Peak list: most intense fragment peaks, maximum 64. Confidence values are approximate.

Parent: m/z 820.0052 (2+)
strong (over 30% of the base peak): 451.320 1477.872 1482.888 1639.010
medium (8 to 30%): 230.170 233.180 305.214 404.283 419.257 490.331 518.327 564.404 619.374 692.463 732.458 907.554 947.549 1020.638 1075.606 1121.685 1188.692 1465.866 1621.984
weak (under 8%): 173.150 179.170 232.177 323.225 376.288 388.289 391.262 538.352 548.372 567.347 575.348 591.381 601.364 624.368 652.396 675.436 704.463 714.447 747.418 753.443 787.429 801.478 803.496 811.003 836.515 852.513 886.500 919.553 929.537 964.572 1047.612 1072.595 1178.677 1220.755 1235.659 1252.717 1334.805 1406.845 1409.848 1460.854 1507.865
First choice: (tmtpro)-NVTLSQQLK(tmtpro) (confident)
PTMs: a TMTpro tag on the N-terminus and a TMTpro tag on K9 | Chemical formula: C60[13C]14H129N15[15N]4O21 | Monoisotopic mass: 1637.9962 Da | Mass error: -0.2 ppm | Share of listed intensity explained: 63% | Cleavages seen: 7 of 8 | Protein: Phosphoglucomutase-2 (PGM2, A0A9F3VZ72) | Protein positions: 404-412 | Taxon: Python bivittatus | Order not shown by the fragments: S5-Q6
Peaks accounted for: 305.214 tag ion, 391.262 a1, 419.257 b1, 451.320 y1, 490.331 a2, 518.327 b2, 564.404 y2, 591.381 a3, 601.364 b3-H2O, 619.374 b3, 675.436 y3-NH3, 692.463 y3, 704.463 a4, 714.447 b4-H2O, 732.458 b4, 801.478 b5-H2O, 803.496 y4-NH3, 811.003 precursor-H2O 2+, 907.554 y5, 919.553 a6, 929.537 b6-H2O, 947.549 b6, 1020.638 y6, 1047.612 a7, 1075.606 b7, 1121.685 y7, 1188.692 b8, 1220.755 y8, 1639.010 precursor

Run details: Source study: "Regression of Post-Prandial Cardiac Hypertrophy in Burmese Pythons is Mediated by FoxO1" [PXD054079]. Sample from Python bivittatus. Ventricle lysed in SDS buffer, reduced/alkylated, SP3 digestion with Lys-C/trypsin, TMTpro 16-plex labelling, high-pH reversed-phase fractionation into 12 fractions, nano C18 LC on Q Exactive HF-X, HCD MS2 data-dependent top-15. Recorded for this sample: material: heart ventricle tissue; mixed: pooled feeding timepoints (TMT multiplex). Digestion was done with trypsin. Spectrometer: Q Exactive HF-X. Note that fragments of known charge are reported as if singly charged.